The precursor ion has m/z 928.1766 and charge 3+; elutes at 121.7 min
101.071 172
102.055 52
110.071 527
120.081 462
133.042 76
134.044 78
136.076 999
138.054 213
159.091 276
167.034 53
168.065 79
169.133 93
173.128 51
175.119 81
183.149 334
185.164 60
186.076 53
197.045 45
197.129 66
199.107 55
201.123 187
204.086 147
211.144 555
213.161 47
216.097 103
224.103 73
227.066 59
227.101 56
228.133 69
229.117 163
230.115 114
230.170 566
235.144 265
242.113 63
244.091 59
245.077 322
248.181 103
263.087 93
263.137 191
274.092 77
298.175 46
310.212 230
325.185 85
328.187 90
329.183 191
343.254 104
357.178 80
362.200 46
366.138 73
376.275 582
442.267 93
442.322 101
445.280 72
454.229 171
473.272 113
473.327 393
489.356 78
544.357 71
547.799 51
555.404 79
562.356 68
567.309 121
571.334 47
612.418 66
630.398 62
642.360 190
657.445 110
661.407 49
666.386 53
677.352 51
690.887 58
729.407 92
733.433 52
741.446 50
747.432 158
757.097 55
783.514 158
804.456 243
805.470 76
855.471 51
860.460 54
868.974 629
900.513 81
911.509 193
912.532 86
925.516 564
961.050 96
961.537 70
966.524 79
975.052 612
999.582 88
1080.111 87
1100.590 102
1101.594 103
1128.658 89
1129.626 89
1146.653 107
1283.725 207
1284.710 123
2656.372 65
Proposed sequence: [+229.1629]-IVLLDESFHPLNELVPLVYVED [high, 99%]
Modified residues: a TMT 6/10/11-plex tag on the N-terminus
Elemental formula: C128[13C]4H205N26[15N]O38
Precursor mass error: +1.3 ppm
Matched intensity: 50%
Bonds covered: 16 of 21
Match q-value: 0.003
From protein: Alpha-2-macroglobulin (A2M, Q7SIH1)
Organism: Bos taurus
Cleavage: one end was not made by the enzyme
Stretches of unproven order: L4-D5, E6-S7, P16-L17, V18-V20
Peak assignments: immonium E at 102.055; immonium H at 110.071; immonium F at 120.081; y1 at 134.044; immonium Y at 136.076; whole tag at 230.170; y2-H2O at 245.077; y2 at 263.087; internal LVP at 310.212; internal PLN at 325.185; b1 at 343.254; internal LNE at 357.178; b2 at 442.322; internal PLNE at 454.229; internal PLVY at 473.272; b3 at 555.404; internal PLNEL at 567.309; b9 2+ at 642.360; internal PLNELV at 666.386; b10 2+ at 690.887; b11 2+ at 747.432; b5 at 783.514; b12 2+ at 804.456; b13-NH3 2+ at 860.460; b13 2+ at 868.974; b14 2+ at 925.516; b15-NH3 2+ at 966.524; b15 2+ at 975.052; b7 at 999.582; b17 2+ at 1080.111; b8-H2O at 1128.658; b8 at 1146.653; b9 at 1283.725

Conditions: Sample source (organism): Bos taurus. Recorded for this sample: material: serum; time: 12-24 h after calving; mixed groups: retained placenta and physiologic puerperium samples plus pooled internal standard. Proteolysis: trypsin. The data come from Q Exactive.